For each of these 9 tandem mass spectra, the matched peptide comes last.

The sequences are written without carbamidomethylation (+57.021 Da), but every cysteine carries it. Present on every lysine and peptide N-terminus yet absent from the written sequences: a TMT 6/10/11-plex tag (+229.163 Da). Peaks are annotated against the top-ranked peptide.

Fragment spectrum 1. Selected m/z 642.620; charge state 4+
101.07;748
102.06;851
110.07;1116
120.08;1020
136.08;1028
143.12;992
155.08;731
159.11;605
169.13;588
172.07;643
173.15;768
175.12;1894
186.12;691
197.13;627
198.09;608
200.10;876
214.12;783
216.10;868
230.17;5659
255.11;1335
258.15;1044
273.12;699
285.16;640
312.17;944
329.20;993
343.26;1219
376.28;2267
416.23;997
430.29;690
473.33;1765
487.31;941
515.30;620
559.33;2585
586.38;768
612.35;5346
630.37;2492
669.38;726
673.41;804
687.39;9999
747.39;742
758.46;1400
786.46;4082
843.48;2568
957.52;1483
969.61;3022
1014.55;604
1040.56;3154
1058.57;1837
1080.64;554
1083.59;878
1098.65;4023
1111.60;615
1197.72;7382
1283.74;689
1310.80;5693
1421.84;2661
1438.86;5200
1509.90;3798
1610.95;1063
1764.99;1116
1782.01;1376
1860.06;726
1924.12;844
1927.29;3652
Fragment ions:
ion	m/z
imm(Q)	101.07
imm(E)	102.06
int. PG	155.08
int. PV-CO	169.13
int. GN	172.07
y1	175.12
int. PV	197.13
int. NT-H2O	198.09
y4-NH3²⁺	200.10
int. GVG	214.12
int. NT	216.10
tag ion	230.17
int. GNT-H2O	255.11
int. GNT	273.12
int. AGVG	285.16
y3-NH3	312.17
y3	329.20
b1	343.26
y4	416.23
b2	430.29
int. EK	487.31
b3	559.33
int. VEK	586.38
y6	612.35
b4	630.37
b5-H2O	669.38
b5	687.39
a6	758.46
b6	786.46
b7	843.48
b8	957.52
y7	969.61
b9-H2O	1040.56
b9	1058.57
y8-H2O	1080.64
y8	1098.65
b10-H2O	1111.60
y9	1197.72
y10	1310.80
y11-NH3	1421.84
y11	1438.86
y12	1509.90
y13	1610.95
y15-NH3	1764.99
y15	1782.01
Proposed sequence: LSEAGVGNTAQLVEKPVSPGR
Reliability: very high, 99%
Cleavages seen: 18 of 20

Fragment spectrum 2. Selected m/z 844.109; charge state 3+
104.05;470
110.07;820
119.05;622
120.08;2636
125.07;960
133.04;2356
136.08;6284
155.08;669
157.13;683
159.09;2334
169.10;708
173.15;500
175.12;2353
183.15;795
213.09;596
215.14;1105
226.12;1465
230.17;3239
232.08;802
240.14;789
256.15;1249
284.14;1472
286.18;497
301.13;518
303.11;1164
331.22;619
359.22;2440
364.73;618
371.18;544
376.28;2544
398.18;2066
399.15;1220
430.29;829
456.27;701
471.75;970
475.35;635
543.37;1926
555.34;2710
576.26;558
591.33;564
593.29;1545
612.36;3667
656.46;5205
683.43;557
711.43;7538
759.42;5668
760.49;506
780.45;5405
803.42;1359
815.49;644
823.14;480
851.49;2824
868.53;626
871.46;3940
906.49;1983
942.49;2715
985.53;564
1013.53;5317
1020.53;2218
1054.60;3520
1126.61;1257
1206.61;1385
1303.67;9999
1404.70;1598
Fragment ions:
ion	m/z
imm(M)	104.05
imm(F)	120.08
imm(C(cam))	133.04
imm(W)	159.09
int. PA	169.10
y1	175.12
int. IT	215.14
tag ion	230.17
int. CA	232.08
int. PAA	240.14
int. PW-CO	256.15
int. PW	284.14
int. AIT	286.18
int. WN	301.13
int. CAA	303.11
a1	331.22
b1	359.22
int. PAAM	371.18
int. PWN	398.18
b2	456.27
b3	555.34
y5	591.33
b4	612.36
a5	683.43
b5	711.43
y7	759.42
b6	871.46
y8	906.49
b7	942.49
a8	985.53
b8	1013.53
y9	1020.53
b9	1126.61
y10	1206.61
y11	1303.67
y12	1404.70
Proposed sequence: EPVGVCAAITPWNFPAAMITR
Reliability: very high, 99%
Cleavages seen: 16 of 20

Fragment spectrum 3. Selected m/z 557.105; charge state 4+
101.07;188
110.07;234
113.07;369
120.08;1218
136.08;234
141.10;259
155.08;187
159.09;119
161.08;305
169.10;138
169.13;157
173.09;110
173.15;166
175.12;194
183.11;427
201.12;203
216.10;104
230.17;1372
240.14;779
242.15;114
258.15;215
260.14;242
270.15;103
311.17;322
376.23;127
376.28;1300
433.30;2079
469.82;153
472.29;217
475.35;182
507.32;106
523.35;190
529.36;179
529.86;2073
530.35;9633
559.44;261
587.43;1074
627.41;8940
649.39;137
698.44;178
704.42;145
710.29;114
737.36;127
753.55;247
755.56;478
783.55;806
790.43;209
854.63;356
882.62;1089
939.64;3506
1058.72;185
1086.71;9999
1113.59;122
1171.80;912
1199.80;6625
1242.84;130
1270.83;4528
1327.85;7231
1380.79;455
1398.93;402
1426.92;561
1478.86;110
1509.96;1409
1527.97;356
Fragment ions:
ion	m/z
imm(F)	120.08
int. AP-CO	141.10
int. PG	155.08
int. AP	169.10
int. TA	173.09
int. VT-H2O	183.11
int. VT	201.12
tag ion	230.17
int. GVT-H2O	240.14
int. IAG	242.15
int. GVT	258.15
int. TAP	270.15
y1	376.28
y2	433.30
y3	530.35
a1	559.44
b1	587.43
y4	627.41
y5	698.44
a3	755.56
b3	783.55
a4	854.63
b4	882.62
b5	939.64
a6	1058.72
b6	1086.71
a7	1171.80
b7	1199.80
a8	1242.84
b8	1270.83
b9	1327.85
a10	1398.93
b10	1426.92
b11-H2O	1509.96
b11	1527.97
Proposed sequence: KPVVGFIAGVTAPPGK
Reliability: very high, 99%
Cleavages seen: 14 of 15

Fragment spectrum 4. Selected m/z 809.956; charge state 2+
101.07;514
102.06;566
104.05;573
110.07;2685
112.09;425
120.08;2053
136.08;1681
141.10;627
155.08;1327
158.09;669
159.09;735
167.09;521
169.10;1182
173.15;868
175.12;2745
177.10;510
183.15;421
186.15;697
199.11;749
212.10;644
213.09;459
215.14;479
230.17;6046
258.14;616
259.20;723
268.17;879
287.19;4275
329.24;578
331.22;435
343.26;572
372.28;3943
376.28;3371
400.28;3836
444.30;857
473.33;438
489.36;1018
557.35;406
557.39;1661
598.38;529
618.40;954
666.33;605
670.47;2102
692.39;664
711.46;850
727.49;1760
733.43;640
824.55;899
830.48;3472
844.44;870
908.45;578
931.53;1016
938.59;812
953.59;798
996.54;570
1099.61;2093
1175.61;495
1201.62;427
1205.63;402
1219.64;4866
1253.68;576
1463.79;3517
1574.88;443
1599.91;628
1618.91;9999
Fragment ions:
ion	m/z
imm(E)	102.06
imm(M)	104.05
imm(R-NH3)	112.09
y1-NH3	158.09
y1	175.12
tag ion	230.17
a1	259.20
b1	287.19
a2	372.28
b2	400.28
b4	598.38
y6	666.33
b5	711.46
b6	824.55
y8	908.45
b7	953.59
y11-H2O	1201.62
y11	1219.64
prec	1618.91
Proposed sequence: GIPTIIEMATSTR
Reliability: very high, 99%
Cleavages seen: 7 of 12

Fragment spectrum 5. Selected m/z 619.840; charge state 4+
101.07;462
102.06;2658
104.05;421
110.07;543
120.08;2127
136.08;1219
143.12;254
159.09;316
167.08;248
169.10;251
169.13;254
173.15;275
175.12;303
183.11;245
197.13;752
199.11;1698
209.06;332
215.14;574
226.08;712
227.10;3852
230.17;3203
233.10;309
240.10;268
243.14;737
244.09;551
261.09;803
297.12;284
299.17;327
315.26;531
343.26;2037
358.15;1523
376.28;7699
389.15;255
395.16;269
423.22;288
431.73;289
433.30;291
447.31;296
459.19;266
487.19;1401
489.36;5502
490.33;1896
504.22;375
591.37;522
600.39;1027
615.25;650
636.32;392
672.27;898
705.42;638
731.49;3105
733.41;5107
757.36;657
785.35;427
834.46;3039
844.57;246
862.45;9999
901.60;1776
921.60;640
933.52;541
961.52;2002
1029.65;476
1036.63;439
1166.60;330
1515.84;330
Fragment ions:
ion	m/z
imm(Q)	101.07
imm(E)	102.06
imm(M)	104.05
imm(F)	120.08
int. VP-CO	169.13
int. VP	197.13
int. PE-CO	199.11
int. LE-CO	215.14
int. EN-H2O	226.08
int. PE	227.10
tag ion	230.17
int. EM-CO	233.10
int. LE	243.14
int. EN	244.09
int. EM	261.09
int. QGL	299.17
a1	315.26
b1	343.26
int. PEM	358.15
y1	376.28
int. MEQ	389.15
int. PEME	487.19
y2	489.36
b2	490.33
a3	591.37
y3-H2O	600.39
int. PEMEQ	615.25
int. PEMEQG	672.27
a4	705.42
y4	731.49
b4	733.41
a5	834.46
y5	844.57
b5	862.45
y6	901.60
a6	933.52
b6	961.52
y7	1029.65
y11	1515.84
Proposed sequence: LFENEVPEMEQGLLEIK
Reliability: very high, 99%
Cleavages seen: 11 of 16

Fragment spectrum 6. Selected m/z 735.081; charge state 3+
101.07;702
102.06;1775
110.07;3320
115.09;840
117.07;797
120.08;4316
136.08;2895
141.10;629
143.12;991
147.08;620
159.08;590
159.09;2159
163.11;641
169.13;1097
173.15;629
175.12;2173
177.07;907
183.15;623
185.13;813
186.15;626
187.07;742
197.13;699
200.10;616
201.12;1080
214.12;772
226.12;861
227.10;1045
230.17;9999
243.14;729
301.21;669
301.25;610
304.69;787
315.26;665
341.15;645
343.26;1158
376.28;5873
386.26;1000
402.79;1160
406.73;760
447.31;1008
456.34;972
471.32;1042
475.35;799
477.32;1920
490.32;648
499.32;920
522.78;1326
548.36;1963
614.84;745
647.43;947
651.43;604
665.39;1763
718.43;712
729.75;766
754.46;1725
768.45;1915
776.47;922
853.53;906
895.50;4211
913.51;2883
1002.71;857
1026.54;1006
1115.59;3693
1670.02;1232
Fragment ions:
ion	m/z
imm(Q)	101.07
imm(E)	102.06
imm(H)	110.07
imm(F)	120.08
int. AL	185.13
int. AQ	200.10
tag ion	230.17
b1	301.21
b4²⁺	304.69
y1	376.28
b6²⁺	406.73
b3	471.32
y2	477.32
b8²⁺	522.78
y3	548.36
b10²⁺	614.84
y4	647.43
b5	665.39
y5	776.47
b7-H2O	895.50
b7	913.51
b8-H2O	1026.54
b9	1115.59
Proposed sequence: AGLHGFTMALAQEVATK
Reliability: very high, 99%
Cleavages seen: 14 of 16

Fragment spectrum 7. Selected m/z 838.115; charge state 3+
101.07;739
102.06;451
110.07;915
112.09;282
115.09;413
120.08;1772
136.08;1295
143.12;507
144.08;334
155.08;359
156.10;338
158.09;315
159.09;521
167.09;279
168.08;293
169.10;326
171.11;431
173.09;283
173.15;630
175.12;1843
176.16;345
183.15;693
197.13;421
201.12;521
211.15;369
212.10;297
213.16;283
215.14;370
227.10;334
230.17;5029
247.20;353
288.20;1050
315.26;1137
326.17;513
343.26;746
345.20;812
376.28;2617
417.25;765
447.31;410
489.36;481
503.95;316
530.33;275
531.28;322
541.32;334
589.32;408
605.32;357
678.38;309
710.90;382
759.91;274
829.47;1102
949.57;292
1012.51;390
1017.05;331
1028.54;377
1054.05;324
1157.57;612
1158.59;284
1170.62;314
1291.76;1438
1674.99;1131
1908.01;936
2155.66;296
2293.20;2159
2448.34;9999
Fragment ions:
ion	m/z
imm(E)	102.06
imm(R-NH3)	112.09
y1-NH3	158.09
y1	175.12
tag ion	230.17
y2	288.20
a1	315.26
b1	343.26
y3	417.25
b3-CH4SO	541.32
b3	605.32
b10²⁺	678.38
y10	1028.54
y11	1157.57
b10-CH4SO	1291.76
y18	1908.01
Proposed sequence: IM(+15.99)DVLGRPIDEAGPIASDELR
Reliability: high, 90%
Cleavages seen: 7 of 20

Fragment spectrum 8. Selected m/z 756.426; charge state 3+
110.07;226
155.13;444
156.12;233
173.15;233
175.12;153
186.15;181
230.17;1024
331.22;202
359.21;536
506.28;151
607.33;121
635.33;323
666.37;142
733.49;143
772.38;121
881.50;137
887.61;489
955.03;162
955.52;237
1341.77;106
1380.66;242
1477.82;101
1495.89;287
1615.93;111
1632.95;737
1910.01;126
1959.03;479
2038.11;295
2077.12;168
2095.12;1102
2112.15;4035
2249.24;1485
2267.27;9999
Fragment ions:
ion	m/z
imm(H)	110.07
tag ion	230.17
a1	331.22
b1	359.21
b2	506.28
a3	607.33
b3	635.33
b4	772.38
y12²⁺	881.50
y4	887.61
y13²⁺	955.03
b10	1380.66
y10	1495.89
y11-NH3	1615.93
y11	1632.95
prec	2267.27
Proposed sequence: EFEHGNSGHRPGKK
Reliability: high, 90%
Cleavages seen: 5 of 13

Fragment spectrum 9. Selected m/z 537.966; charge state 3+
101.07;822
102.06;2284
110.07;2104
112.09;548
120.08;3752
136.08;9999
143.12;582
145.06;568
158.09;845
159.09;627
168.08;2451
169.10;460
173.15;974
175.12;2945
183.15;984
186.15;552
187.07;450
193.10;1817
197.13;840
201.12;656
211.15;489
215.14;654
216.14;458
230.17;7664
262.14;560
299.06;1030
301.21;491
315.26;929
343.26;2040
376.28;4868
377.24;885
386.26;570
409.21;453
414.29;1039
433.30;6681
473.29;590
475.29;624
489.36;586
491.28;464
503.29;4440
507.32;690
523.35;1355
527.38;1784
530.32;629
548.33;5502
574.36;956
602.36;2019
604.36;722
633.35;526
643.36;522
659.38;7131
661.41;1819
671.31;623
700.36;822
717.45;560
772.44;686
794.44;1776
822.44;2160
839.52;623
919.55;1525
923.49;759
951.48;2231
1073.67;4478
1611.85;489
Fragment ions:
ion	m/z
imm(E)	102.06
imm(Y)	136.08
tag ion	230.17
a1	315.26
b1	343.26
y1	376.28
y2	433.30
a2	475.29
b2	503.29
y3-H2O	530.32
y3	548.33
a3	574.36
b3	602.36
b4	659.38
y4	661.41
y5-H2O	772.44
a5	794.44
b5	822.44
a6	923.49
b6	951.48
Proposed sequence: LCVGYELDGK
Reliability: very high, 99%
Cleavages seen: 9 of 9

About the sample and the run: Sample from Cupriavidus necator H16. Cleavage enzyme: trypsin. The peptides were measured on Q Exactive. Processing: isotope clusters collapsed and converted to charge 1; other peaks left as measured.